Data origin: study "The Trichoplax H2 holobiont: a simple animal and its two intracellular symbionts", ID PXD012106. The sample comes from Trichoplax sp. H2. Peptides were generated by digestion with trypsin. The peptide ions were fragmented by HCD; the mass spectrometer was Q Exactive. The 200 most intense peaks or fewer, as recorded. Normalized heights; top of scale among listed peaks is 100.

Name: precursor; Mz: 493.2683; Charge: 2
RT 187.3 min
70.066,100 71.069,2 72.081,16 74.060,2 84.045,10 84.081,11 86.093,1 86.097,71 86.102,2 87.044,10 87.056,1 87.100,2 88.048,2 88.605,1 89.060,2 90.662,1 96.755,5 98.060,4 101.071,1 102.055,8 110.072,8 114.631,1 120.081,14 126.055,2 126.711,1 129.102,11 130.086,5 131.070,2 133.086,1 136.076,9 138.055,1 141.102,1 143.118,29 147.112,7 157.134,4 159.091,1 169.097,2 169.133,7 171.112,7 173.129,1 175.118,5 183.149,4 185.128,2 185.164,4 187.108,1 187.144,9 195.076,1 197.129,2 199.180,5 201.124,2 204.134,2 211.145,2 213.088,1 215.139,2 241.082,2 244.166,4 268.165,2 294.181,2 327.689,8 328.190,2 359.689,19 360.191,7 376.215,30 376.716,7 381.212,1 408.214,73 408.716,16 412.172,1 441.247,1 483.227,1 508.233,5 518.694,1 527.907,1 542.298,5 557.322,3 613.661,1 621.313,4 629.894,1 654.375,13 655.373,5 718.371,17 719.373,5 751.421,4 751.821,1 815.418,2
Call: GLPPLWM(+15.99)R
Estimated probability: 98%
Modified residues: oxidation on M7 | From protein: Phosphate carrier protein, mitochondrial (TRIADDRAFT_63189, B3RI93) | Residues whose order the peaks leave open: G1-L2, W6-M7
Labelled peaks:
mz,ion
70.066,P immonium
408.214,y6++
86.097,L/I immonium
376.215,y6-CH4SO++
143.118,a2+
359.689,y5++
718.371,y5+
408.716,y6++ iso1
654.375,y5-CH4SO+
327.689,y5-CH4SO++
360.191,y5++ iso1
171.112,b2+
376.716,y6-CH4SO++ iso1
655.373,y5-CH4SO+ iso1
175.118,y1+
508.233,y3+
719.373,y5+ iso1
751.421,y6-CH4SO+
183.149,LP-CO internal
621.313,y4+
557.322,y4-CH4SO+
815.418,y6+
211.145,LP internal
71.069,P immonium iso1
328.190,y5-CH4SO++ iso1
268.165,b3+
159.091,W immonium